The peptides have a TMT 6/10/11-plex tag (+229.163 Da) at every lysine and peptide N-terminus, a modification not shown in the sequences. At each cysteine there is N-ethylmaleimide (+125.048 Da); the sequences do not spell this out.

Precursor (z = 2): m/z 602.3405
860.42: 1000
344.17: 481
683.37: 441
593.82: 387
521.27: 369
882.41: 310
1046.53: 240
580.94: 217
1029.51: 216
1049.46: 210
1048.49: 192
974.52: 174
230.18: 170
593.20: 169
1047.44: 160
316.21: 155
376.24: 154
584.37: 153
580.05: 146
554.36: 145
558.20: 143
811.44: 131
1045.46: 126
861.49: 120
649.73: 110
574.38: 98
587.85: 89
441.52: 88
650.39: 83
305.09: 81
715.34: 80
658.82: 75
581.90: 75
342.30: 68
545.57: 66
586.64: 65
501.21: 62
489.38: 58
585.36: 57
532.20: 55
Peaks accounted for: 521.27 y4; 650.39 y5; 860.42 y7; 344.17 b1; 554.36 b3; 683.37 b4; 811.44 b5; 882.41 b6; 1029.51 b7; 305.09 y2-NH3; 376.24 y3-NH3; 316.21 a1; 593.20 p-H2O^2; 861.49 y7+i
Possible sequences:
1. NPLEQAFR (99%)
Molecular formula: C51[13C]4H87N14[15N]O15; Mass error: +4.5 ppm; Share of listed intensity explained: 53%; Cleavages seen: 6 of 7; Protein: Fatty acyl-CoA reductase 1 (Far1, Q922J9); Residues: 329-336; Protein's organism: Mus musculus; Neutral mass: 1202.666 Da; Order not shown by the fragments: P2-L3

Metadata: Taxon: Mus musculus. Proteolysis: trypsin. The instrument in this experiment was LTQ Orbitrap Velos; ions were fragmented by CID. Fragment m/z values are accurate only to about 0.5.